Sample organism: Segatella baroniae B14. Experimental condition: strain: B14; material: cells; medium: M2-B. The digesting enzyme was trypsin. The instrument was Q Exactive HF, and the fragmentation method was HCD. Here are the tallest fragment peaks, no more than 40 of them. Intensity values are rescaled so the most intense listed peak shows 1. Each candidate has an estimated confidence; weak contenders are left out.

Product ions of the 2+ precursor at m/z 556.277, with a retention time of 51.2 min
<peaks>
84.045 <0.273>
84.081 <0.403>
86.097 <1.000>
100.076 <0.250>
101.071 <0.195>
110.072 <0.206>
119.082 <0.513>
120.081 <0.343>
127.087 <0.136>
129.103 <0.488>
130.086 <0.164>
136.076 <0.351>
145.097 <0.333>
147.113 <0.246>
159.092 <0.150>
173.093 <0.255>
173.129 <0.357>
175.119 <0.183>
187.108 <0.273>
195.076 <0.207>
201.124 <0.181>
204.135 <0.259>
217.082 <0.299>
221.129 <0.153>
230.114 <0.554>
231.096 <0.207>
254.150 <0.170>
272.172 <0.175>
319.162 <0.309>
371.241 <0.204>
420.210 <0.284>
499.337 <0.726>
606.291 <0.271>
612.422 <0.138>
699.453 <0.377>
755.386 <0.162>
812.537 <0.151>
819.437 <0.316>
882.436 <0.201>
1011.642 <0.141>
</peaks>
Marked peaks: 86.10 -> immonium L/I, 230.11 -> b2, 129.10 -> y1-H2O, 84.08 -> immonium K-NH3, 136.08 -> immonium Y, 319.16 -> y3, 420.21 -> y4, 187.11 -> y2-NH3, 84.05 -> immonium Q-NH3, 606.29 -> y5, 204.14 -> y2, 147.11 -> y1, 882.44 -> y7, 101.07 -> immonium Q, 130.09 -> y1-NH3, 159.09 -> immonium W
Candidate peptides:
#1 TQYIWTN(+0.98)GK [99%]
PTMs: deamidation on N7 | Chemical formula: C51H74N12O16 | Theoretical neutral mass: 1110.5346 Da | Intensity explained: 47% | Cleavages seen: 6 of 8 | Source protein: RagB/SusD domain protein (PBR_0102, D8E0Q2) | Residues: 340-348 | Neutral mass: 1110.539 Da | Order not shown by the fragments: T1-Q2, Y3-I4